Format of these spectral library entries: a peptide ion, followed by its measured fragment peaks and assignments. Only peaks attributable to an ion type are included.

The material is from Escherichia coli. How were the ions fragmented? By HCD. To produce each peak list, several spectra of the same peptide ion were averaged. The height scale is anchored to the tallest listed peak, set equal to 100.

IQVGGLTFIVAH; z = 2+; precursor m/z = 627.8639
[101.071,12] "Imm-Q"
[110.071,60] "Imm-H"
[120.081,67] "Imm-F"
[156.077,80] "y(1)"
[209.105,11] "y(2)-18"
[225.123,38] "b(2)-17"
[227.114,46] "y(2)"
[242.150,100] "b(2)"
[326.182,22] "y(3)"
[439.267,10] "y(4)"
[914.508,8] "y(9)"
Probability correct: 0.99